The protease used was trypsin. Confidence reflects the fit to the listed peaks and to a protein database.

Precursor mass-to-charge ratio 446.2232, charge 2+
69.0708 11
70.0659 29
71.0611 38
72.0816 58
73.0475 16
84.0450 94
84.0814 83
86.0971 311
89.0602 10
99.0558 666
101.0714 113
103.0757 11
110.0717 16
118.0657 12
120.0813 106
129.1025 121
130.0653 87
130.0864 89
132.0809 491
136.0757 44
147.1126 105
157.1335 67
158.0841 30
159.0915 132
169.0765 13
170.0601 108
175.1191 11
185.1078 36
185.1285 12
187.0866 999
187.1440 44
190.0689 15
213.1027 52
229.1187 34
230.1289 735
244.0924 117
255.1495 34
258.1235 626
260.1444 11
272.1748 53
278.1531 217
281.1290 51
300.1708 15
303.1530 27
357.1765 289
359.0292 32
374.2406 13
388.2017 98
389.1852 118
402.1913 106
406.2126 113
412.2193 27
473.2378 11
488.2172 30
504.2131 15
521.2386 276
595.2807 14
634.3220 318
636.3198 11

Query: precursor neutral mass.
It comes to 890.432 Da, via (m/z − 1.00728) × 2.

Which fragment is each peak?
147.1126: y1 +K | 278.1531: y2 +M | 406.2126: y3 +Q | 521.2386: y4 +D | 634.3220: y5 +I | 258.1235: b2 +AW | 129.1025: y1-H2O | 130.0864: y1-NH3 | 260.1444: y2-H2O | 388.2017: y3-H2O | 389.1852: y3-NH3 | 504.2131: y4-NH3 | 402.1913: y6-NH3²⁺ | 230.1289: a2 | 229.1187: internal-ID | 244.0924: internal-DQ | 272.1748: internal-WI-CO | 300.1708: internal-WI | 357.1765: internal-IDQ | 488.2172: internal-IDQM | 84.0450: imm Q-NH3 | 84.0814: imm K-NH3 | 86.0971: imm L/I | 101.0714: imm Q | 159.0915: imm W

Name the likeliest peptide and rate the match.
AWIDQMK
Certainty: confident, 99%

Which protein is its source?
Ni/Fe-hydrogenase, b-type cytochrome subunit (cybH, A0AB37V0Z9, Helicobacter pylori), residues 102 to 108; number of other genes with the same peptide: 13.